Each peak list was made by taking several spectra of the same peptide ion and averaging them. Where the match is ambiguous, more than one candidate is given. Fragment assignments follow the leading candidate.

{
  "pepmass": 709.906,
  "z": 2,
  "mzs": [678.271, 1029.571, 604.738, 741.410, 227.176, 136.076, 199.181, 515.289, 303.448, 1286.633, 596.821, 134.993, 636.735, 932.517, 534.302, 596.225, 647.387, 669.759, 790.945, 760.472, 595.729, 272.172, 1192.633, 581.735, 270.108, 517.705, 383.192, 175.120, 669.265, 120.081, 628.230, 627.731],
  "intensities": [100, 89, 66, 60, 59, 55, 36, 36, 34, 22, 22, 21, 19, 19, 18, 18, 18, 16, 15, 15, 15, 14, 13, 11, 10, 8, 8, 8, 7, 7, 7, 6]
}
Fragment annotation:
* 136.076 = imm Y
* 175.120 = y1
* 199.181 = a2
* 227.176 = b2
* 270.108 = PGD internal
* 272.172 = y2
* 383.192 = PGDI internal
* 515.289 = y9 2+
* 534.302 = y4
* 596.821 = y10 2+
* 647.387 = y5
* 760.472 = y6
* 932.517 = y8
* 1029.571 = y9
* 1192.633 = y10
First choice: LLYPGDILYVPR (99%)
Modified residues: none
Formula: C69H107N15O17
Intensity explained: 49%
Bonds covered: 8 of 11

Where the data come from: The sample comes from Escherichia coli. Fragment ions were generated by HCD.